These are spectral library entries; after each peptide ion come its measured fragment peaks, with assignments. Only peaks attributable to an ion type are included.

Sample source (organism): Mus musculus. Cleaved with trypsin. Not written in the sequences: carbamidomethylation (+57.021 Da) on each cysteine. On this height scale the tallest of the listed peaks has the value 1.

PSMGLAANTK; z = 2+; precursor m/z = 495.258
104.053 <0.142> <imm. M>, 129.102 <0.543> <y1-H2O>, 130.086 <0.184> <y1-NH3>, 147.113 <0.229> <y1>
157.097 <0.701> <a2>, 167.082 <0.275> <b2-H2O>, 185.092 <0.657> <b2>, 248.159 <0.128> <y2>
276.100 <0.064> <int(SMG)>, 298.120 <0.120> <b3-H2O>, 345.181 <0.055> <y3-NH3>, 362.202 <0.236> <y3>
373.149 <0.078> <b4>, 433.239 <0.285> <y4>, 486.253 <0.069> <prec-H2O^2>, 504.276 <0.387> <y5>
617.361 <0.172> <y6>, 674.385 <0.721> <y7>, 805.422 <0.599> <y8>, 874.444 <0.116> <y9-H2O>
875.426 <0.077> <y9-NH3>, 892.454 <1.000> <y9>
Assignment confidence: 0.99